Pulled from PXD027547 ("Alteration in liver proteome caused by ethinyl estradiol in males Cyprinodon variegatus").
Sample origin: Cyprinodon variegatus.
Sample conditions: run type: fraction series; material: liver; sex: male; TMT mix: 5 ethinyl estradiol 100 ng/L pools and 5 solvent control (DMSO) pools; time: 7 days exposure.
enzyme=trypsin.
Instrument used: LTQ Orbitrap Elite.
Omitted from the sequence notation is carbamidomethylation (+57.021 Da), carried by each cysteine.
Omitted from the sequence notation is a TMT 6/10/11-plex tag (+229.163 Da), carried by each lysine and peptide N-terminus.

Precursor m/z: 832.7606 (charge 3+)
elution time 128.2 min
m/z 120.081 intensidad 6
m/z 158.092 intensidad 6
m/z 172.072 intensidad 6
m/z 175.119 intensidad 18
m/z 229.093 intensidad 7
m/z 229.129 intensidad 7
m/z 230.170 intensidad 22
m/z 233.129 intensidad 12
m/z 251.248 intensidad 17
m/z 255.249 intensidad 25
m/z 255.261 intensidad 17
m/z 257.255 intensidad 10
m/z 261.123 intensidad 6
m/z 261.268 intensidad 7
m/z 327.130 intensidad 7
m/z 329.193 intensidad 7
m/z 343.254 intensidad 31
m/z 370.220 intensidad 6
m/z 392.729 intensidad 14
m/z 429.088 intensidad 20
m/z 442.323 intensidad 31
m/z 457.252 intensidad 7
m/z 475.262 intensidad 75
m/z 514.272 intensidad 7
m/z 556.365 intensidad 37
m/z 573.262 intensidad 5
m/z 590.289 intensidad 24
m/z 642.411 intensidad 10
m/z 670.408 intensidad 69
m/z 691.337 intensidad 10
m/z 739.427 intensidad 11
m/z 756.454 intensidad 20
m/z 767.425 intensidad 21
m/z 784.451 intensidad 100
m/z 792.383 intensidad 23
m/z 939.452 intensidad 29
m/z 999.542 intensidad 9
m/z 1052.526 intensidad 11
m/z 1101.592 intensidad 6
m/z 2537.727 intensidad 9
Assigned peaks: y1 at 175.119, y5 at 475.262, y6 at 590.289, y7 at 691.337, y8 at 792.383, y9 at 939.452, y10 at 1052.526, b1 at 343.254, b2 at 442.323, b3 at 556.365, b4 at 670.408, b5 at 784.451, b8 at 1101.592, y1-NH3 at 158.092, y2-NH3 at 229.129, y3-H2O at 329.193, y5-H2O at 457.252, y6-NH3 at 573.262, b5-NH3 at 767.425, a4 at 642.411, a5 at 756.454, internal GN at 172.072, internal NN at 229.093, internal PY-CO at 233.129, internal PY at 261.123, F immonium at 120.081, tag ion at 230.170
Best hit: LVNNNPYGNGTAIFTTN[Deamidated]GATAR
Assignment confidence: firm, 99%
Modified residues: deamidation on N17; Molecular formula: C105[13C]4H171N30[15N]O36; Matched intensity: 79%; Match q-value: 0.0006; Source protein: Methylmalonate-semialdehyde/malonate-semialdehyde dehydrogenase [acylating], mitochondrial (A0A3Q2EJU0); Residues: 428-449; Measured neutral mass: 2495.260 Da; Residues whose order the peaks leave open: P6-G8, N9-A12, G18-A21